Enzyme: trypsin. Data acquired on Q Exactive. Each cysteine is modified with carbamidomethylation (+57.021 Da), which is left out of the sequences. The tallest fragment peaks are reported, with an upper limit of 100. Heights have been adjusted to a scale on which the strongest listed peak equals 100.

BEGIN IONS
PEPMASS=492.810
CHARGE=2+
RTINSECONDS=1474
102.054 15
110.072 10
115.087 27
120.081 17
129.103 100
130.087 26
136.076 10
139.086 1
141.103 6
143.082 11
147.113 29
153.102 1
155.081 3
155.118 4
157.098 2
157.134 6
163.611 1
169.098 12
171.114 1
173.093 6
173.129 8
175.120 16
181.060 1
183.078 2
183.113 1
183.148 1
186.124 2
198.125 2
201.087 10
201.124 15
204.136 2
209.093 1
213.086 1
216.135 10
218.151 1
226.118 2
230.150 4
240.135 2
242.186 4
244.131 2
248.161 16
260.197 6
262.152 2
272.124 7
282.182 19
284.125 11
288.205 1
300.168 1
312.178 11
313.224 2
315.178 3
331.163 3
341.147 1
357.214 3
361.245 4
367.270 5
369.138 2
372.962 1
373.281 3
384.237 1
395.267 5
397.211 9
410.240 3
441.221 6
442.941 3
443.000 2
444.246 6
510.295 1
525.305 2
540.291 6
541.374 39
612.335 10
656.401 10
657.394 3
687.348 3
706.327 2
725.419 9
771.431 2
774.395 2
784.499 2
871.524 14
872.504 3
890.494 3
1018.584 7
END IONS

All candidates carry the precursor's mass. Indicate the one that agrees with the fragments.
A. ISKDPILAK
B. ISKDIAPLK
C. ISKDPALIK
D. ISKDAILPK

C
Match counts for b and y ions: 9 for A, 9 for B, 11 for C and 7 for D.

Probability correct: 0.99
Fragment annotation:
129.103,y1-18
130.087,y1-17
147.113,y1
173.129,a2
183.113,b2-18
201.124,b2
242.186,y2-18
260.197,y2
262.152,b5-18(2+)
282.182,int. PAL
284.125,int. DPA
331.163,int. SKD
373.281,y3
384.237,y7-17(2+)
395.267,int. PALI
397.211,int. DPAL
444.246,b4
541.374,y5
612.335,b6
656.401,y6
725.419,b7
784.499,y7
871.524,y8
Likely interfering peptide: KAINM[+15.9949]ESFVEHR/3 at m/z 492.92, with y1 175.120, y2 312.178, b3 313.224, y3 441.221, y4 540.291, y6 774.395